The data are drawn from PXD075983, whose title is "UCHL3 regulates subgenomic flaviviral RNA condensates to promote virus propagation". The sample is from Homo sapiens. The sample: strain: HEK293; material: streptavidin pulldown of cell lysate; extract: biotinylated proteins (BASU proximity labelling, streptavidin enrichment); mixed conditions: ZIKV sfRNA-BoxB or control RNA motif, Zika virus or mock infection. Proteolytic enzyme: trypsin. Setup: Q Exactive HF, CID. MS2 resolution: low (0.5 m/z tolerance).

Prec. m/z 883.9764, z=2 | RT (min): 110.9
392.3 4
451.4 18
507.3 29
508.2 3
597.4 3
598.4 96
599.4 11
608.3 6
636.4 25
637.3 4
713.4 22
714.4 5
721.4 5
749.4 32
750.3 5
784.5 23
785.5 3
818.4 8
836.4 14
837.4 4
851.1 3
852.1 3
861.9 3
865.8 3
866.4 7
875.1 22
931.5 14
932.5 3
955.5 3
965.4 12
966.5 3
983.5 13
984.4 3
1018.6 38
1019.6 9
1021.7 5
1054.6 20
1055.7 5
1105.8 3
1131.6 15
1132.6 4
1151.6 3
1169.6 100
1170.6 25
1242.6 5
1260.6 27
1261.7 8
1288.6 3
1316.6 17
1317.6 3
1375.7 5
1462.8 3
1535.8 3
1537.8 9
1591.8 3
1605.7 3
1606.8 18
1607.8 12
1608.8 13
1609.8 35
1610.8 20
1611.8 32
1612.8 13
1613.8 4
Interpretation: [TMTpro]-SDEISFADFK[TMTpro] 0.99
Mods: a TMTpro tag on the N-terminus and a TMTpro tag on K10 | Elemental formula: C68[13C]14H125N13[15N]4O25 | Theoretical neutral mass: 1765.9384 Da | Share of listed intensity explained: 77% | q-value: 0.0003 | Protein: Rab3 GTPase-activating protein catalytic subunit (RAB3GAP1, Q15042) | Protein positions: 62-71 | Protein's organism: Homo sapiens | Neutral mass: 1765.938 Da | Order not fixed by the main ion series: none
Matched peaks: [(392.3, "b1"), (451.4, "y1"), (507.3, "b2"), (508.2, "b2 iso1"), (598.4, "y2"), (599.4, "y2 iso1"), (608.3, "a3"), (636.4, "b3"), (637.3, "b3 iso1"), (713.4, "y3"), (714.4, "y3 iso1"), (721.4, "a4"), (749.4, "b4"), (750.3, "b4 iso1"), (784.5, "y4"), (785.5, "y4 iso1"), (818.4, "b5-H2O"), (836.4, "b5"), (837.4, "b5 iso1"), (875.1, "p-H2O(2+)"), (931.5, "y5"), (932.5, "y5 iso1"), (955.5, "a6"), (965.4, "b6-H2O"), (966.5, "b6-H2O iso1"), (983.5, "b6"), (984.4, "b6 iso1"), (1018.6, "y6"), (1019.6, "y6 iso1"), (1054.6, "b7"), (1055.7, "b7 iso1"), (1131.6, "y7"), (1132.6, "y7 iso1"), (1151.6, "b8-H2O"), (1169.6, "b8"), (1170.6, "b8 iso1"), (1242.6, "y8-H2O"), (1260.6, "y8"), (1261.7, "y8 iso1"), (1288.6, "a9"), (1316.6, "b9"), (1317.6, "b9 iso1"), (1375.7, "y9")]